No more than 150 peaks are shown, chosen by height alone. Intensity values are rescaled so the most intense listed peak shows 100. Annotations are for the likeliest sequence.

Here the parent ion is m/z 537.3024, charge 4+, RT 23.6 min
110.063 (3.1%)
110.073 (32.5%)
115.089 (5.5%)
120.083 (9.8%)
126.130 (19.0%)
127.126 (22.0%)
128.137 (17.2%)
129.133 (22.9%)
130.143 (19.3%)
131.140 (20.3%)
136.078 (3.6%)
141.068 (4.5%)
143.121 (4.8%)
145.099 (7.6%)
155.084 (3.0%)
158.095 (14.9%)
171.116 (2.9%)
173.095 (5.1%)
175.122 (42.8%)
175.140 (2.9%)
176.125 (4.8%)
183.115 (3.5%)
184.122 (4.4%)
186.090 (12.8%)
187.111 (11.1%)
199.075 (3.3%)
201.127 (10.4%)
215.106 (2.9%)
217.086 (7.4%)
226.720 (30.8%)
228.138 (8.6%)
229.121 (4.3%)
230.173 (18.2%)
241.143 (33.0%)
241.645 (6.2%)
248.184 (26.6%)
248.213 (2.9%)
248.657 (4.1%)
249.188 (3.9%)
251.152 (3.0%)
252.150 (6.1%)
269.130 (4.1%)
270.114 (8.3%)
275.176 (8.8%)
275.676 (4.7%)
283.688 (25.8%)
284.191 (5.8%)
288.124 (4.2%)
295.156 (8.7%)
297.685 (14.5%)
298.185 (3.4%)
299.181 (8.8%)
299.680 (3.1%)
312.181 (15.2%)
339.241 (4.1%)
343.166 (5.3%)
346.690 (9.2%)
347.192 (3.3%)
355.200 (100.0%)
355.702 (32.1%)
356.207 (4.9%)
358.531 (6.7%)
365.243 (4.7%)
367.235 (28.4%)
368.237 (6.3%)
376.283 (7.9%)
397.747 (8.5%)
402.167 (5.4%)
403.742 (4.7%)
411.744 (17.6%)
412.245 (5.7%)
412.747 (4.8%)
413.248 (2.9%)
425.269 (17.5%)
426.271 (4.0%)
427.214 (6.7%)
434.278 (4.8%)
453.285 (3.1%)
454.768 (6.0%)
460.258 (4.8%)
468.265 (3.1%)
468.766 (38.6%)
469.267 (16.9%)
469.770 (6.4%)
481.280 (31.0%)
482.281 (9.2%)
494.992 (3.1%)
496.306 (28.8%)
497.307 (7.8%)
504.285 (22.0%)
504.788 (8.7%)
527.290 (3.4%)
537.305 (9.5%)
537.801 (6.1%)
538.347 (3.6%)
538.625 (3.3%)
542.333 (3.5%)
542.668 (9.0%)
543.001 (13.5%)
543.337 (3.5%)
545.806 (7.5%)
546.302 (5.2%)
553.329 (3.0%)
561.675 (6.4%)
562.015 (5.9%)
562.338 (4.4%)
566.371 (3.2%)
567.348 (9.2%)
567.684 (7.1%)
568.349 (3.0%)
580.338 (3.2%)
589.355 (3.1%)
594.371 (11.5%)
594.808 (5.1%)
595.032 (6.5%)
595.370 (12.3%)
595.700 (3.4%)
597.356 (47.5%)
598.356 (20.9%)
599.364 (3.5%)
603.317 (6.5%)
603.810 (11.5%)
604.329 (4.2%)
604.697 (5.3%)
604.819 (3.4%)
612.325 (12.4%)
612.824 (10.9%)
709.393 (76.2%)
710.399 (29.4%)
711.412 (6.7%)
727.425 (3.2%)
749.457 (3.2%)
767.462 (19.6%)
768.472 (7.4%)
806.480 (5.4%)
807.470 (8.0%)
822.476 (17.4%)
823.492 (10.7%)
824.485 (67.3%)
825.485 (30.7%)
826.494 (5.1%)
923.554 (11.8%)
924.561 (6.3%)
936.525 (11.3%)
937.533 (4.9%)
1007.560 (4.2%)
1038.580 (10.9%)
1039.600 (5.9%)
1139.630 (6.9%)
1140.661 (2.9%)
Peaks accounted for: 175.122 -> y1+; 312.181 -> y2+; 425.269 -> y3+; 496.306 -> y4+; 248.657 -> y4++; 597.356 -> y5+; 299.181 -> y5++; 767.462 -> y7+; 824.485 -> y8+; 923.554 -> y9+; 1038.580 -> y10+; 1139.630 -> y11+; 367.235 -> b1+; 184.122 -> b1++; 481.280 -> b2+; 241.143 -> b2++; 594.371 -> b3+; 297.685 -> b3++; 709.393 -> b4+; 355.200 -> b4++; 822.476 -> b5+; 411.744 -> b5++; 936.525 -> b6+; 468.766 -> b6++; 1007.560 -> b7+; 504.285 -> b7++; 612.325 -> b9++; 158.095 -> y1-NH3+; 295.156 -> y2-NH3+; 749.457 -> y7-H2O+; 806.480 -> y8-H2O+; 403.742 -> y8-H2O++; 346.690 -> b4-NH3++; 545.806 -> b8-H2O++; 603.317 -> b9-H2O++; 603.810 -> b9-NH3++; 339.241 -> a1+; 453.285 -> a2+; 566.371 -> a3+; 537.305 -> precursor++++; 143.121 -> int. GL-CO; 145.099 -> int. AT-CO; 155.084 -> int. AT-H2O; 171.116 -> int. GL; 173.095 -> int. AT; 186.090 -> int. NA; 187.111 -> int. DV-CO; 199.075 -> int. TD-H2O; 201.127 -> int. LD-CO; 215.106 -> int. DV; 217.086 -> int. TD; 228.138 -> int. NL; 229.121 -> int. LD; 251.152 -> int. LH; 270.114 -> int. ATD-H2O; 288.124 -> int. ATD; 343.166 -> int. NLD; 402.167 -> int. NATD; 110.073 -> imm(H); 230.173 -> intact tag; 126.130 -> reporter ion; 127.126 -> reporter ion; 128.137 -> reporter ion; 129.133 -> reporter ion; 130.143 -> reporter ion; 131.140 -> reporter ion; 176.125 -> y1+ 13C; 241.645 -> b2++ 13C; 298.185 -> b3++ 13C; 299.680 -> y5++ 13C; 347.192 -> b4-NH3++ 13C; 355.702 -> b4++ 13C; 356.207 -> b4++ 13C2; 368.237 -> b1+ 13C; 412.245 -> b5++ 13C; 412.747 -> b5++ 13C2; 413.248 -> b5++ 13C3; 426.271 -> y3+ 13C; 469.267 -> b6++ 13C; 469.770 -> b6++ 13C2; 482.281 -> b2+ 13C; 497.307 -> y4+ 13C; 504.788 -> b7++ 13C; 546.302 -> b8-H2O++ 13C; 598.356 -> y5+ 13C; 599.364 -> y5+ 13C2; 612.824 -> b9++ 13C; 710.399 -> b4+ 13C; 711.412 -> b4+ 13C2; 768.472 -> y7+ 13C; 823.492 -> b5+ 13C; 825.485 -> y8+ 13C; 826.494 -> y8+ 13C2; 924.561 -> y9+ 13C; 937.533 -> b6+ 13C; 1039.600 -> y10+ 13C
What it could be:
1. [TMT6plex]-HNLDINATDVGGLTALHR - very high
Mods: a TMT 6/10/11-plex tag on the N-terminus
Elemental formula: C89[13C]4H153N28[15N]O29
Theoretical neutral mass: 2145.1494 Da
Error: +14.5 ppm
Precursor neutral mass: 2145.180 Da

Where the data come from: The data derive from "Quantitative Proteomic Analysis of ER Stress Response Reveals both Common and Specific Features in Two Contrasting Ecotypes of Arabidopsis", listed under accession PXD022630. The origin of the sample is Arabidopsis thaliana. Conditions of this sample: material: whole seedlings. Proteolytic enzyme: trypsin. MS/MS on Q Exactive, fragmentation by HCD.